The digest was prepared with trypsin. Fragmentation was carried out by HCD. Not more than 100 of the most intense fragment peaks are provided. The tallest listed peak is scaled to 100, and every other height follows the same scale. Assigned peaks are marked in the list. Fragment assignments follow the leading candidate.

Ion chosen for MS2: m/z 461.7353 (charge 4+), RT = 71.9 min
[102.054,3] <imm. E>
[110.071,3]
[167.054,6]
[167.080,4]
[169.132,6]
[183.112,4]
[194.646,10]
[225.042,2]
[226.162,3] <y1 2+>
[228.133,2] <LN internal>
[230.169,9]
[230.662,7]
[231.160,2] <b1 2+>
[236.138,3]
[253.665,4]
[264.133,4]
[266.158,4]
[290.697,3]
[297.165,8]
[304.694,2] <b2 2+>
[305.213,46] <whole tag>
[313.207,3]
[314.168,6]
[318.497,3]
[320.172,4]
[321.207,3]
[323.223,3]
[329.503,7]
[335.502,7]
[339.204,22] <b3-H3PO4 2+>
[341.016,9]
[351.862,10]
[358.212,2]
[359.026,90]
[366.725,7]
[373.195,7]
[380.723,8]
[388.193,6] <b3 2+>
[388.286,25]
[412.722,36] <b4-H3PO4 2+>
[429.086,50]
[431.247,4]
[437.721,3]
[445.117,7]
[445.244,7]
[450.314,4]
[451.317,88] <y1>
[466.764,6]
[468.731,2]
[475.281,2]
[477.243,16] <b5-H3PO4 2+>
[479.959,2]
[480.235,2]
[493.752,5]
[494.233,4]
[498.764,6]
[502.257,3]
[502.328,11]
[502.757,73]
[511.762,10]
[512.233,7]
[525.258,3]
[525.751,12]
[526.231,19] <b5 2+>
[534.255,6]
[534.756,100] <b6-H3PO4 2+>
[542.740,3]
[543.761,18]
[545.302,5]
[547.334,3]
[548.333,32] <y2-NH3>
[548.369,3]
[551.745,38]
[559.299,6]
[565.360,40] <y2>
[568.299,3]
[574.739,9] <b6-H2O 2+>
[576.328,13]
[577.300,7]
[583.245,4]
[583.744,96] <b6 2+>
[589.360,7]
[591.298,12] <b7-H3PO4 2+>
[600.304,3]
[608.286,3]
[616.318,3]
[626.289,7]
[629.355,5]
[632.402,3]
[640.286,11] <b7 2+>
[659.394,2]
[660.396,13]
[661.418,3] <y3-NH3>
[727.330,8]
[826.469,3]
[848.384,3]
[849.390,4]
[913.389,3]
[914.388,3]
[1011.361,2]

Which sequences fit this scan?
[TMTpro]-RFS[Phospho]M[Oxidation]EDLNK[TMTpro]
Match probability: 99%
Other candidates: none

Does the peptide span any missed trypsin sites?
1 skipped, after R1.

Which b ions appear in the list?
b1, b2, b3, b5, b6 and b7.

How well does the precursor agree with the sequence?
Theoretical m/z 461.7372; mass error -4.1 ppm.